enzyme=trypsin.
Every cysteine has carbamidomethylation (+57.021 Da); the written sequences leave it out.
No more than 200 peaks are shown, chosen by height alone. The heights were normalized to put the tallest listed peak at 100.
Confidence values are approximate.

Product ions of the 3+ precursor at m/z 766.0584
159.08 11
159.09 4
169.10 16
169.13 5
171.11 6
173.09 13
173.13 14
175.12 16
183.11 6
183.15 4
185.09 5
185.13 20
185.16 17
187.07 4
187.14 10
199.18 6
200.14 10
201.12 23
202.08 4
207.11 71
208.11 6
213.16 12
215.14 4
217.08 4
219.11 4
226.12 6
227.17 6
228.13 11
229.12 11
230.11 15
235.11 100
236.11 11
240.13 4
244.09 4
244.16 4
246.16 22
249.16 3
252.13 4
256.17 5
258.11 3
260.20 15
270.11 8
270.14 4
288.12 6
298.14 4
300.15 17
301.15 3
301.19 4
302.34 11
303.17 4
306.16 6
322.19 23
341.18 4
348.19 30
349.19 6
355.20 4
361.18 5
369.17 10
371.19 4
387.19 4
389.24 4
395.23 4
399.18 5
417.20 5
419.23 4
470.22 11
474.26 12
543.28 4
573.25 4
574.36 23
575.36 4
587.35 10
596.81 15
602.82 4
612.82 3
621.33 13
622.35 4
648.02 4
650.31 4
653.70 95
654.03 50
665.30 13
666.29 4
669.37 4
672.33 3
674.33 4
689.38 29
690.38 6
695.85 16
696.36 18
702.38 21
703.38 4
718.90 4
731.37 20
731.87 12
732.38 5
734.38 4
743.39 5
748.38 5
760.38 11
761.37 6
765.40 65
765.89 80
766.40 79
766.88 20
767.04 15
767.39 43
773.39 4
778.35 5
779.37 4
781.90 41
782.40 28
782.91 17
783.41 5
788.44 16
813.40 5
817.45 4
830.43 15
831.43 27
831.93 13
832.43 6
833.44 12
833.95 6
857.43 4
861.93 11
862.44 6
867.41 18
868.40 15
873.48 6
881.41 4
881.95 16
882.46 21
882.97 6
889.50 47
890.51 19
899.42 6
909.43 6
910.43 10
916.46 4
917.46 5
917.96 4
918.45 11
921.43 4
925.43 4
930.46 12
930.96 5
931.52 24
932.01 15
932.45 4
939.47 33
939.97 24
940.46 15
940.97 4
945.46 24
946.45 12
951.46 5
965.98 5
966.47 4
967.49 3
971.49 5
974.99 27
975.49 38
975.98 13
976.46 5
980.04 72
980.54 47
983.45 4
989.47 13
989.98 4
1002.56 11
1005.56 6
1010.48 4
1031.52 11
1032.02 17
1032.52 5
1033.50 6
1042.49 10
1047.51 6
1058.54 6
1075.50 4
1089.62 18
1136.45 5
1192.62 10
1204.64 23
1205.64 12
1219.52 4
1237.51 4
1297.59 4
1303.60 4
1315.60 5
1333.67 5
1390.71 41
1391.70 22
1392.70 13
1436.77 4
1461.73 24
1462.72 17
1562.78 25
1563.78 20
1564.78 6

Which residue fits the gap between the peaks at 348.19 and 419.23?
The observed gap, 71.04, agrees with the residue mass of alanine (A), 71.04.

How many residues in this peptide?
The peptide has 22 residues.

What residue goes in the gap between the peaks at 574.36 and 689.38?
The gap amounts to 115.02; the matching residue is aspartate (D) at residue mass 115.03.

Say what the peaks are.
y(2) +IK (260.20) | y(3) +E (389.24) | y(5) +GK (574.36) | y(6) +D (689.38) | y(7) +V (788.44) | y(8) +T (889.50) | y(10) +SI (1089.62) | y(11) +D (1204.64) | y(11)++ (602.82) | y(12) +E (1333.67) | y(13) +G (1390.71) | y(13)++ (695.85) | y(14) +A (1461.73) | y(14)++ (731.37) | y(15) +T (1562.78) | y(15)++ (781.90) | y(16)++ +V (831.43) | y(17)++ +T (881.95) | y(18)++ +D (939.47) | y(19)++ +A (974.99) | y(20)++ +L (1031.52) | b(2) +YA (235.11) | b(3) +L (348.19) | b(4) +A (419.23) | b(7) +DTV (734.38) | y(15)-NH3++ (773.39) | y(18)-H2O++ (930.46) | y(19)-H2O++ (965.98) | y(21)-NH3++ (1058.54) | b(10)-H2O (945.46) | b(20)-NH3++ (1010.48) | a(2) (207.11) | parent-NH3+++ (760.38) | internal AD-CO (159.08) | internal TA (173.09) | internal TV-CO (173.13) | internal TV-H2O (183.11) | internal AL (185.13) | internal AD (187.07) | internal IT-CO (187.14) | internal TV (201.12) | internal IT (215.14) | internal DT (217.08) | internal TAG (230.11) | internal ALA (256.17) | internal AGE (258.11) | internal ADT-H2O (270.11) | internal ADT (288.12) | internal LAD (300.15) | internal DGK (301.15) | internal ALAD (371.19) | internal ADTV (387.19) | internal DTVT (417.20) | a(2) 13C (208.11) | b(2) 13C (236.11) | b(3) 13C (349.19) | y(5) 13C (575.36) | y(14)++ 13C (731.87) | y(14)++ 13C2 (732.38) | y(15)++ 13C (782.40) | y(15)++ 13C2 (782.91) | y(15)++ 13C3 (783.41) | y(16)++ 13C (831.93) | y(16)++ 13C2 (832.43) | y(17)++ 13C (882.46) | y(18)-H2O++ 13C (930.96) | y(18)++ 13C (939.97) | b(10)-H2O 13C (946.45) | y(19)++ 13C (975.49) | y(20)++ 13C (1032.02) | y(20)++ 13C2 (1032.52) | y(11) 13C (1205.64) | y(13) 13C (1391.70) | y(13) 13C2 (1392.70) | y(14) 13C (1462.72) | y(15) 13C (1563.78) | y(15) 13C2 (1564.78)

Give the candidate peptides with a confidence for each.
YALADTVTAGEDSITVDGKEIK
Assignment confidence: high, 99%
Other possibilities: none found

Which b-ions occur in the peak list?
b2, b3, b4 and b7.

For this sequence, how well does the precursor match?
Using the theoretical m/z of 766.0567, one obtains an error of +2.3 ppm.